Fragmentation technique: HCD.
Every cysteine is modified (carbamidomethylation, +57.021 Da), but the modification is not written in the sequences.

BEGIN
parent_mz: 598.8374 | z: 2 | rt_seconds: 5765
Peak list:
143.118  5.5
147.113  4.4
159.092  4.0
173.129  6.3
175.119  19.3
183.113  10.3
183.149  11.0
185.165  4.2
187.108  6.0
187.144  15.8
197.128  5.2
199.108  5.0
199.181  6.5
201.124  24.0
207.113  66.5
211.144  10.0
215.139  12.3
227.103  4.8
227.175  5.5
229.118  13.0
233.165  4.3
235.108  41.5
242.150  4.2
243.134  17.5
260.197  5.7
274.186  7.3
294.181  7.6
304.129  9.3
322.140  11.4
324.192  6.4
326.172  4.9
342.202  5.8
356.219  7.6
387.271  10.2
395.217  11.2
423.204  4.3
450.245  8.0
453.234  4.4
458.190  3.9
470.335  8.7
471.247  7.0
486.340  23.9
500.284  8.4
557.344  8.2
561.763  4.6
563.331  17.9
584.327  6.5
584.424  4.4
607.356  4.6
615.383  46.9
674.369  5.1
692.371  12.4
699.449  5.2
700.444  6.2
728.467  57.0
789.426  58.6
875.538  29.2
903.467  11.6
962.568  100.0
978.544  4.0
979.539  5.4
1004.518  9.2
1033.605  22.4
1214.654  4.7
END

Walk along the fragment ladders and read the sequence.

For the precursor at m/z 598.8374 in charge state 2+, the neutral mass is 1195.660 Da.

y ions, from the C-terminus, starting at water plus a proton (19.018):
y1 175.119: +156.101 = R
y2 274.186: +99.067 = V
y3 387.271: +113.085 = L/I
y4 486.340: +99.069 = V
y5 615.383: +129.043 = E
y6 728.467: +113.084 = L/I
y7 875.538: +147.071 = F
y8 962.568: +87.030 = S
y9 1033.605: +71.037 = A
What is left from the last y ion to MH+: 163.06 = Y

b ladder from the N-terminus, baseline proton = 1.007:
b2 235.108: +234.101 = a gap that may be A + Y, or F + S, or H + P (this step gives no order)
b3 322.140: +87.032 = S

YASFLEVLVR, calculated mass 1195.660 Da, is the peptide that was matched. The steps do not tell L from I, so the letters chosen there are not shown by the ladders.

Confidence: 99%
What each peak is: 175.119 [y1] | 201.124 [int EV-CO] | 207.113 [a2] | 215.139 [int LE-CO] | 229.118 [int EV] | 235.108 [b2] | 243.134 [int LE] | 274.186 [y2] | 304.129 [b3-H2O] | 322.140 [b3] | 324.192 [int LEV-H2O] | 342.202 [int LEV] | 387.271 [y3] | 486.340 [y4] | 615.383 [y5] | 728.467 [y6] | 875.538 [y7] | 962.568 [y8] | 1033.605 [y9]